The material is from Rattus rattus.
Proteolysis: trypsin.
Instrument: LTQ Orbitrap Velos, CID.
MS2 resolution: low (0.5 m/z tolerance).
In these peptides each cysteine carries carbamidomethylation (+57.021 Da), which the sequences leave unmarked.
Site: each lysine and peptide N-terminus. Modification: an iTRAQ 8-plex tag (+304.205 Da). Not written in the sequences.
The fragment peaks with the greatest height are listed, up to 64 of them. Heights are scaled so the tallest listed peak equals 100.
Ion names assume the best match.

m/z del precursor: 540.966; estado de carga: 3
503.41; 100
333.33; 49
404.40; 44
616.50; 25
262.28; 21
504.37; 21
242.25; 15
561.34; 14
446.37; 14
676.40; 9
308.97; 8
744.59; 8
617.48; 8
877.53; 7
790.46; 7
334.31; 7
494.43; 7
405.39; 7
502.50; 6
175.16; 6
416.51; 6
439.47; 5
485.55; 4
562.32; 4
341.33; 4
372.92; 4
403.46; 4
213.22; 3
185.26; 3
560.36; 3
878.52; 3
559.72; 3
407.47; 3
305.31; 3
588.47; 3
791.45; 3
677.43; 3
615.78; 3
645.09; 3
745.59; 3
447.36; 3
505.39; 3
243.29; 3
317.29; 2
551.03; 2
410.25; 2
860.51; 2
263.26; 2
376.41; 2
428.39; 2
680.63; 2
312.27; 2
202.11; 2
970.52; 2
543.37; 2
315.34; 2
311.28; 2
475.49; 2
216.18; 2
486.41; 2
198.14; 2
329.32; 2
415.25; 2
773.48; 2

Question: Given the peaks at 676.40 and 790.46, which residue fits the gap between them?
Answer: Taking the difference yields 114.06, in agreement with asparagine (N), residue mass 114.04.

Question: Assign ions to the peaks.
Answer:
| m/z | ion |
|---|---|
| 503.41 | b2 or y9++ |
| 333.33 | y3 |
| 404.40 | b1 |
| 616.50 | b3 |
| 262.28 | y2 |
| 561.34 | y5 |
| 446.37 | y4 |
| 676.40 | y6 |
| 308.97 | b3++ |
| 744.59 | b4 |
| 617.48 | b3 isotope |
| 877.53 | y8 |
| 790.46 | y7 |
| 405.39 | b1 isotope |
| 175.16 | y1 |
| 439.47 | y8++ |
| 562.32 | y5 isotope |
| 878.52 | y8 isotope |
| 791.45 | y7 isotope |
| 677.43 | y6 isotope |
| 645.09 | b9++ |
| 745.59 | b4 isotope |
| 447.36 | y4 isotope |
| 860.51 | y8-NH3 |
| 376.41 | a1 |
| 428.39 | y4-H2O |

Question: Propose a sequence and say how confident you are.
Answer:
  VVIQSNDDIASR - 99%